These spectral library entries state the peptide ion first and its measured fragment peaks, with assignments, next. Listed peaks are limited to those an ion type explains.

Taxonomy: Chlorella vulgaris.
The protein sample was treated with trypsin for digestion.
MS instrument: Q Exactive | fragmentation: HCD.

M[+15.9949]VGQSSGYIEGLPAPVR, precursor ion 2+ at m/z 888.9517
101.071 16 imm. Q
136.075 33 imm. Y
169.097 10 int PA
175.119 32 y1
183.113 15 b2-CH4SO
186.087 10 int GQ
197.129 5 int PV
216.096 5 int QS
219.116 88 a2
240.134 11 b3-CH4SO
247.111 44 b2
304.132 25 b3
354.212 15 y3-NH3
371.238 27 y3
432.191 14 b4
522.303 12 y5-NH3
539.329 100 y5
652.417 4 y6
709.434 42 y7
838.476 41 y8
951.562 35 y9
1114.622 17 y10
1171.648 32 y11
1258.683 30 y12
1345.710 42 y13
1346.715 45 y13 isotope
1456.733 4 y14-NH3
1513.760 4 y15-NH3
1530.797 32 y15
1531.789 32 y15 isotope
How sure: 99%

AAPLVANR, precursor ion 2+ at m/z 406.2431
112.087 7 imm. R-NH3
115.087 26 a2
143.082 13 b2
158.092 8 y1-NH3
175.119 27 y1
240.134 17 b3
272.137 7 y2-NH3
310.213 5 int PLV
335.206 47 y6 2+
360.199 34 y3
459.267 100 y4
572.352 57 y5
669.404 24 y6
How sure: 99%

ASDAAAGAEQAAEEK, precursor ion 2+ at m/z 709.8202
101.071 10 imm. Q
115.087 10 int AA-CO
129.066 9 int AG
129.102 33 y1-H2O
130.086 18 y1-NH3
131.081 9 a2
141.066 10 b2-H2O
143.081 30 int AA
147.113 26 y1
159.076 24 b2
187.071 27 int DA
200.103 6 int QA
201.087 11 int AE
203.066 8 int SD
214.118 8 int AAA
256.093 51 b3-H2O
258.108 36 int EQ
258.144 6 y2-H2O
271.140 6 int QAA
274.103 86 b3
276.156 15 y2
311.134 7 int AEQ-H2O
317.146 20 a4
327.130 22 b4-H2O
329.144 26 int AEQ
345.140 49 b4
387.186 17 y3-H2O
388.184 9 a5
398.166 22 b5-H2O
400.183 11 int AEQA
405.196 8 y3
416.177 20 b5
476.234 24 y4
547.272 31 y5
675.331 10 y6
804.375 17 y7
875.404 8 y8
932.431 98 y9
1003.467 100 y10
1074.511 33 y11
How sure: 99%

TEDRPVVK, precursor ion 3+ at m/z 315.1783
102.055 15 imm. E
112.087 7 imm. R-NH3
129.102 93 y1-H2O
130.086 100 y1-NH3
147.113 96 y1
173.129 7 y3 2+
203.103 38 a2
213.086 7 b2-H2O
231.098 8 b2
246.181 24 y2
299.706 13 y5 2+
353.230 9 int RPV
357.218 27 y6 2+
383.167 19 int EDR-H2O
401.178 20 int EDR
412.735 11 y7-H2O 2+
421.740 30 y7 2+
442.304 7 y4
452.300 5 int RPVV
468.256 37 int DRPV
How sure: 99%

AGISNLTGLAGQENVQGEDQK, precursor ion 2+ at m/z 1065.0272
129.102 8 y1-H2O
147.112 12 y1
202.082 11 int SN
228.134 10 int NL
242.149 8 b3
257.160 13 y2-H2O
258.145 38 y2-NH3
275.170 34 y2
311.172 11 b4-H2O
329.183 8 b4
390.198 30 y3
425.215 13 b5-H2O
426.197 43 b5-NH3
430.155 8 int QGED
443.222 23 b5
519.244 8 y4
539.282 24 b6-NH3
556.310 13 b6
576.263 100 y5
639.348 12 b7-H2O
640.335 18 b7-NH3
686.306 22 y6-H2O
687.296 50 y6-NH3
696.367 13 b8-H2O
697.352 13 b8-NH3
704.316 53 y6
714.373 11 b8
803.385 28 y7
809.443 13 b9-H2O
810.430 11 b9-NH3
827.456 9 b9
917.429 36 y8
1046.466 37 y9
1214.521 13 y11-NH3
1231.554 96 y11
1285.544 9 y12-NH3
1302.593 92 y12
1415.658 26 y13
1472.694 74 y14
1573.735 62 y15
1686.805 11 y16
How sure: 99%